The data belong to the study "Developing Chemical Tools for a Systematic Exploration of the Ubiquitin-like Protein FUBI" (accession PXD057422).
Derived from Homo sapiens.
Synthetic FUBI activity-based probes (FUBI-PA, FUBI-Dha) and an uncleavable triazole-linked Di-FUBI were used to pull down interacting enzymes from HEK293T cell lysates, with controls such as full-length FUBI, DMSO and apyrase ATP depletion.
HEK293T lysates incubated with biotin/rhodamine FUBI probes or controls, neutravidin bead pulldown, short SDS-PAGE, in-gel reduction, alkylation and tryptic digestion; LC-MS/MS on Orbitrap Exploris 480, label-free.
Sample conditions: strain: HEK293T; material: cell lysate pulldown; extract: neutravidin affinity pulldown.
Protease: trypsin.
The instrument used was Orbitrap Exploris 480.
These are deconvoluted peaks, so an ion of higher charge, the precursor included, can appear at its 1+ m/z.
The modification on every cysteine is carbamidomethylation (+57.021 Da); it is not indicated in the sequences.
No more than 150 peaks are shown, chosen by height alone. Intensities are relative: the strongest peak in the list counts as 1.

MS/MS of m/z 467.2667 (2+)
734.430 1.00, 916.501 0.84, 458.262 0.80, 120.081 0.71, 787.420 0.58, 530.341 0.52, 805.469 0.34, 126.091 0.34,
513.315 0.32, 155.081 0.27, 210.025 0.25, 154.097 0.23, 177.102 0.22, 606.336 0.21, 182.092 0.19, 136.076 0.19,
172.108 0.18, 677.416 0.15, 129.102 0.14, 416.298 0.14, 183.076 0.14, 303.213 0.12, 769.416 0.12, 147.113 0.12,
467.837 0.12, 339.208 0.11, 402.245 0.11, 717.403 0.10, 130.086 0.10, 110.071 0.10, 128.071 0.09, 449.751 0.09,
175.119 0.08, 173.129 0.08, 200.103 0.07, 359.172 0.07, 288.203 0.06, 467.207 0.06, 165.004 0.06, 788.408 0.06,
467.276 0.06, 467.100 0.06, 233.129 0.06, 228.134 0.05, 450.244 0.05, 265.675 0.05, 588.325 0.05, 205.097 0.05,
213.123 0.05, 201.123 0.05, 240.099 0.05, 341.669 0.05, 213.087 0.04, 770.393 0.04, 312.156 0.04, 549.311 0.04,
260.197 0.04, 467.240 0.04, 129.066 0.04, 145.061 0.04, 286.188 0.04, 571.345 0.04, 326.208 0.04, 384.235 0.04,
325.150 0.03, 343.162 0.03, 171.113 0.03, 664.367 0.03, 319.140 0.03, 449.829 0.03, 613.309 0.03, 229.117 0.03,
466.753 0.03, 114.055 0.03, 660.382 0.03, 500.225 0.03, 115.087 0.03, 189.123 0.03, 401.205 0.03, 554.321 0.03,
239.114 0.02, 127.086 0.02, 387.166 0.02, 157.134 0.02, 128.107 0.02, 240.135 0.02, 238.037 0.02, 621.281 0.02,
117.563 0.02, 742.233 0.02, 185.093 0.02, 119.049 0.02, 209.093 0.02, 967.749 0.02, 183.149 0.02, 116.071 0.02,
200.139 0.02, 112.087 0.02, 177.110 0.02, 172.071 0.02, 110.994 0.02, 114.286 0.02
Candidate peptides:
1) QAGFNLRK	confident, 99%
PTMs: none
Bonds covered: 7 of 7
Organism: Homo sapiens
Stretches of unproven order: none
Fragment assignments: imm R-NH3 112.09 | imm F 120.08 | internal AG 129.07 | y1-H2O 129.10 | y1-NH3 130.09 | y1 147.11 | a2 172.11 | internal GF-CO 177.10 | b2-H2O 182.09 | b2-NH3 183.08 | b2 200.10 | internal NL-CO 200.14 | internal GF 205.10 | internal NL 228.13 | b3-H2O 239.11 | b3-NH3 240.10 | y4^2 265.68 | y2-NH3 286.19 | y2 303.21 | internal GFN 319.14 | y5^2 339.21 | internal NLR 384.24 | b4-NH3 387.17 | y3 416.30 | p-H2O^2 458.26 | b5-H2O 500.23 | y4-NH3 513.32 | y4 530.34 | b6-H2O 613.31 | y5-NH3 660.38 | y5 677.42 | y6-NH3 717.40 | y6 734.43 | b7-H2O 769.42 | b7-NH3 770.39 | b7 787.42 | y7 805.47